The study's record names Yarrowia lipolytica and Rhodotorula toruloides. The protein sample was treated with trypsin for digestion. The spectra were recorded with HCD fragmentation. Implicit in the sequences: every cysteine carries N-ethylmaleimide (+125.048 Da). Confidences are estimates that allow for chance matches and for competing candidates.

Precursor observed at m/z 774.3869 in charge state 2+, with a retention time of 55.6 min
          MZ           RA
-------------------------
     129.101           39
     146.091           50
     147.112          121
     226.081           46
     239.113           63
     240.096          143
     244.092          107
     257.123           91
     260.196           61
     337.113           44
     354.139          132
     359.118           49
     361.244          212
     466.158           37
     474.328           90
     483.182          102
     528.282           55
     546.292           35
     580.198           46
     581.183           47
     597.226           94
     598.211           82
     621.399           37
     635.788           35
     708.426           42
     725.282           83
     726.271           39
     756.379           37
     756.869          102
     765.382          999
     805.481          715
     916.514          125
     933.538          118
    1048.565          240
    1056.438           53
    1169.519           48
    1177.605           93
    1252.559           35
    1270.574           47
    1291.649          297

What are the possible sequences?
QQNEDQPSFITIK - 0.99

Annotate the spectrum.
{"129.101": "y1-H2O+", "147.112": "y1+", "226.081": "internal-NE-H2O", "239.113": "b2-H2O+", "240.096": "b2-NH3+", "244.092": "internal-NE", "257.123": "b2+", "260.196": "y2+", "354.139": "b3-NH3+", "359.118": "internal-NED", "361.244": "y3+", "474.328": "y4+", "483.182": "b4-NH3+", "546.292": "internal-PSFIT", "597.226": "b5-H2O+", "598.211": "b5-NH3+", "621.399": "y5+", "708.426": "y6+", "725.282": "b6-H2O+", "726.271": "b6-NH3+", "765.382": "prec-H2O++", "805.481": "y7+", "916.514": "y8-NH3+", "933.538": "y8+", "1048.565": "y9+", "1056.438": "b9-H2O+", "1169.519": "b10-H2O+", "1177.605": "y10+", "1270.574": "b11-H2O+", "1291.649": "y11+"}

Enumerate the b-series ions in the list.
b2.

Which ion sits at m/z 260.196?
m/z 260.196 = y2+; the last 2 residues (IK), charge 1+.

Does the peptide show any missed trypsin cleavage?
No.